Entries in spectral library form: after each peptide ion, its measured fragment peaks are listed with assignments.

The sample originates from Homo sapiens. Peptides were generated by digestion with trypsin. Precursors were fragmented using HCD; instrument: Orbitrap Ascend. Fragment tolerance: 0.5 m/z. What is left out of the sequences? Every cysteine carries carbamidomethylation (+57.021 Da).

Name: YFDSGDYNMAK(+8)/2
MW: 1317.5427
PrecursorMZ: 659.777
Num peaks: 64
136.07 100
137.08 9
155.09 5 y1
185.17 3
187.12 3
217.07 3
226.13 5 y2
238.04 3
242.11 4
247.13 5
263.02 4
278.02 4
283.10 69 a2
284.00 4
311.18 8 b2
357.12 9 y3
375.02 5
393.14 3
426.08 9 b3
455.21 3
471.24 11 y4
492.56 3
505.19 4
509.94 3
525.48 3
533.20 3
538.17 4
563.19 3
569.33 4
581.31 3
586.24 3
592.35 3
603.21 3
604.21 3
607.45 4
610.26 3
617.29 4 y5-NH3
633.68 3
634.37 20 y5
635.20 4 y5 iso1
642.39 3
650.54 5
652.22 6
667.27 4 b6-H2O
668.42 4
714.35 4
749.42 3 y6
766.35 4
783.40 7
784.64 3
796.41 3
806.42 19 y7
837.30 3
854.43 4
876.46 3 y8-NH3
893.50 37 y8
950.54 3
990.50 10 y9-H2O
991.39 6
1007.63 3
1008.49 88 y9
1009.54 3 y9 iso1
1137.55 3 y10-H2O
1155.55 22 y10
Confidence: high, 99%

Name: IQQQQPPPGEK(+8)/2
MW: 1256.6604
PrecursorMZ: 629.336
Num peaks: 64
129.18 6
137.11 13 y1-H2O
155.09 7 y1
166.97 5
178.13 9
185.10 7
194.94 6
210.02 11
213.11 5
218.11 12
240.10 9
242.11 14 b2
243.15 6
245.07 5
247.14 6
257.02 11
266.11 5 y2-H2O
274.31 6
280.10 7
284.06 7 y2
297.08 6
351.05 8
368.12 16
370.18 8 b3
385.26 8
386.30 5
387.25 9
397.32 5
399.32 11
400.11 5
401.13 9
412.17 6
430.29 23
438.24 19 y4
470.62 8
494.19 5
496.12 5
499.86 22 y9-H2O++
509.04 6
516.54 5
517.42 8
524.40 6
535.30 32 y5
563.89 11 y10-H2O++
586.25 13
591.24 5
592.28 20
595.42 5
601.42 6
606.32 5
609.31 6 b5-NH3
611.49 22
612.34 15
614.28 12 y6-H2O
620.51 10 precursor-H2O++
626.33 5 b5
632.36 100 y6
742.38 6 y7-H2O
743.45 15 y7-NH3
760.47 5 y7
871.35 10 y8-NH3
888.52 6 y8
999.50 12 y9-NH3
1016.65 18 y9
Confidence: high, 99%